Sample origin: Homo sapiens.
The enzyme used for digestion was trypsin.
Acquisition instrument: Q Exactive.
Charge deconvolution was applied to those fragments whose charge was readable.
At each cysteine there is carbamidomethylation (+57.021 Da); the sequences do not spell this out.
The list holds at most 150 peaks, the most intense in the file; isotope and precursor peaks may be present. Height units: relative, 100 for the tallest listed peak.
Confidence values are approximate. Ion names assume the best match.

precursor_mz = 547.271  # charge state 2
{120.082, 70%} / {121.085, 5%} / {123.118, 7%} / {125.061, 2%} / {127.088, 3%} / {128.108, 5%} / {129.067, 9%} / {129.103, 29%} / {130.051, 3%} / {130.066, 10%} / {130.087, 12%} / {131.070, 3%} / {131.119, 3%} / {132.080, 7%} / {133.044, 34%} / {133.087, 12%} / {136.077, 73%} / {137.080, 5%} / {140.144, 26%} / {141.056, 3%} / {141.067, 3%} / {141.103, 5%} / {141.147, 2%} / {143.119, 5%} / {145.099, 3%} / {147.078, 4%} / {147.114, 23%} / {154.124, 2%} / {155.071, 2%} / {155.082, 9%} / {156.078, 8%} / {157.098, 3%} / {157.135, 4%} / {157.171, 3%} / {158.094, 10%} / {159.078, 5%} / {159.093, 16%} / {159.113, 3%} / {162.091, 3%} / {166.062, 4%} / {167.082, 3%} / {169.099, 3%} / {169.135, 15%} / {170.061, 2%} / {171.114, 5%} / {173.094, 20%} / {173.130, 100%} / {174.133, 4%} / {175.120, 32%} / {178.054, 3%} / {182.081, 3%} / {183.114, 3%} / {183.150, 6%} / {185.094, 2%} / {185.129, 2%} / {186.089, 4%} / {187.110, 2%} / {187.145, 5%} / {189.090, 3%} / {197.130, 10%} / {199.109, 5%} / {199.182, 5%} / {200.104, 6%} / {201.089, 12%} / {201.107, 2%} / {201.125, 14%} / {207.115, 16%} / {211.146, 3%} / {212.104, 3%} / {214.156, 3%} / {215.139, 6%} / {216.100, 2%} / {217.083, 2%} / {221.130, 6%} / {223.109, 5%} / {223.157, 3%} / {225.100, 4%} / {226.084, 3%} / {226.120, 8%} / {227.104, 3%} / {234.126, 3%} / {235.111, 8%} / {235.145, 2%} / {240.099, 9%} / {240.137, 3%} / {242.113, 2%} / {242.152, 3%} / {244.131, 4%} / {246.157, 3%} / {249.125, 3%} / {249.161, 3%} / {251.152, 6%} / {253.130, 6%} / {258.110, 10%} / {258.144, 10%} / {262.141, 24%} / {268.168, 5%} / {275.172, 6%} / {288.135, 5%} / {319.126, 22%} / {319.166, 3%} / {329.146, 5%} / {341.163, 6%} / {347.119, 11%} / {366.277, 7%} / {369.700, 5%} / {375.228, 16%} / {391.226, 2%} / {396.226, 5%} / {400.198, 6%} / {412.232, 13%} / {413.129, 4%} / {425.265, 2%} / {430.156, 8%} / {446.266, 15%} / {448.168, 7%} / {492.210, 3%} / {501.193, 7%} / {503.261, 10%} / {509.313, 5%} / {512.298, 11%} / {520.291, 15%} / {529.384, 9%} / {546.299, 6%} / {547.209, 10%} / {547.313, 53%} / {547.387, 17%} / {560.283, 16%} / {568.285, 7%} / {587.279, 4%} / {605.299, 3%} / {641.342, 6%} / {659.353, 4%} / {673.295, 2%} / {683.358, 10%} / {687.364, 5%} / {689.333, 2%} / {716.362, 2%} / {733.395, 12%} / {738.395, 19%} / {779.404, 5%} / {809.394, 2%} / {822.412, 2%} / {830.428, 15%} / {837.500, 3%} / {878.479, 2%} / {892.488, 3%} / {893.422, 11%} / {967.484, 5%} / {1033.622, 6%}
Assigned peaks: 147.114 is y1 | 262.141 is y2 | 375.228 is y3 | 446.266 is y4 | 733.395 is y6 | 893.422 is y7 | 201.125 is b2 | 129.103 is y1-H2O | 130.087 is y1-NH3 | 244.131 is y2-H2O | 716.362 is y6-NH3 | 183.114 is b2-H2O | 173.130 is a2 | 430.156 is internal CWT-H2O | 448.168 is internal CWT | 133.044 is C(cam) immonium | 159.093 is W immonium | 174.133 is a2 iso1
Sequence: SLCWTALDK, 90%
Monoisotopic mass: 1092.5274 Da; Share of listed intensity explained: 25%; Cleavages seen: 6 of 8; From protein: 5'-3' exoribonuclease 1 (XRN1, Q8IZH2); Residues: 396-404; Species: Homo sapiens; Neutral mass: 1092.527 Da; Specificity: one end was not made by the enzyme